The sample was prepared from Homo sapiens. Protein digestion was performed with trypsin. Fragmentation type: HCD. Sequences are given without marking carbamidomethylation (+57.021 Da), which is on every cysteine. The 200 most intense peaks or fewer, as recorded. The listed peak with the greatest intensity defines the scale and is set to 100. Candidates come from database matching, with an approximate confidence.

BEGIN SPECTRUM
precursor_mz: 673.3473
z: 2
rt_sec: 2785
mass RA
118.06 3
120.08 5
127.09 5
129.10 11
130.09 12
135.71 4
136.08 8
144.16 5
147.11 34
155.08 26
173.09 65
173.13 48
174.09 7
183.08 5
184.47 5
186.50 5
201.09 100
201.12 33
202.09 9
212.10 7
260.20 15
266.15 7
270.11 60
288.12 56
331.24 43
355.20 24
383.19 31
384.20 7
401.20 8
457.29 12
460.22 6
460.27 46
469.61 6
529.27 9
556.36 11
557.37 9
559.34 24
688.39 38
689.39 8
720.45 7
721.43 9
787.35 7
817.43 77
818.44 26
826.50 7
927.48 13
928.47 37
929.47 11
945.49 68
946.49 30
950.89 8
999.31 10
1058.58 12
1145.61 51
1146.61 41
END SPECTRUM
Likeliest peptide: AESLQQ(+0.98)EVEALK
Confidence in the match: confident
Alternatives: none
Modifications: deamidation on Q6; Formula: C57H96N14O23; Precursor mass error: +2.1 ppm; Explained intensity: 84%; Cleavages seen: 10 of 11; Organism: Homo sapiens
Fragment matches:
b2 201.09
y7 817.43
y8 945.49
a2 173.09
b3-H2O 270.11
b3 288.12
y10 1145.61
int SL-CO 173.13
y4 460.27
y3 331.24
y10 M+1 1146.61
y6 688.39
y8-NH3 928.47
y1 147.11
int SL 201.12
b4-H2O 383.19
y8 M+1 946.49
y7 M+1 818.44
y5 559.34
y2 260.20
y8-H2O 927.48
y1-NH3 130.09
y9 1058.58
y1-H2O 129.10
b5 529.27
b2 M+1 202.09
y6 M+1 689.39
b4 401.20
b7 787.35
b4-H2O M+1 384.20
a2 M+1 174.09
b2-H2O 183.08